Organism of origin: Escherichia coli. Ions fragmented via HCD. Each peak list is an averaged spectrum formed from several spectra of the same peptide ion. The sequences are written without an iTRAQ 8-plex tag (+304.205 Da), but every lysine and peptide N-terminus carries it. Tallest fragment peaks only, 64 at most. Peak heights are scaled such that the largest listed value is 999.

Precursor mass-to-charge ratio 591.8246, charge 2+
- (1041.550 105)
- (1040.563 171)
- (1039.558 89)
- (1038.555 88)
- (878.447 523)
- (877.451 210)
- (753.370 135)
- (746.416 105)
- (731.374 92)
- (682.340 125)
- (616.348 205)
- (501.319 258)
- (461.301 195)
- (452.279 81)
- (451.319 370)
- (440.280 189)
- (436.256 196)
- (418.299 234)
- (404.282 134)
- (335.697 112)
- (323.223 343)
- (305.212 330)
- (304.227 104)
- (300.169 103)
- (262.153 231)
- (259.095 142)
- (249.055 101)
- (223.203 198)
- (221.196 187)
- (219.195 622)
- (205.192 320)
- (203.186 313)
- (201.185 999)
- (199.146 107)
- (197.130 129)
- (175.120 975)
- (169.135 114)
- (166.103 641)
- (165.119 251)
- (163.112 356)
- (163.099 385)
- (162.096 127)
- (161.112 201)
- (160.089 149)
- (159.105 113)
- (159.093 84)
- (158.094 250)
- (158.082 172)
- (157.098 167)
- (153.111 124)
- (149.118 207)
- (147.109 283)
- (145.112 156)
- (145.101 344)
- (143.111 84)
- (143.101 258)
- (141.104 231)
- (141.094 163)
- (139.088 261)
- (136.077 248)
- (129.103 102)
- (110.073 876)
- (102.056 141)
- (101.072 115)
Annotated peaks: 175.120 y_1, 305.212 cleaved tag, 501.319 y_5, 158.094 y_1-NH3, 616.348 y_6, 682.340 b_3, 300.169 y_3-NH3, 731.374 y_7
Putative IDs:
#1 FDDAIAAR, probability 90%
Molecular formula: C45[13C]7H83N14[15N]O16 | Protein match: Modulator of FtsH protease HflK (hflK, P0ABC7) | Position in protein: 251-258 | Taxon: Escherichia coli | Residues whose order the peaks leave open: A4-A7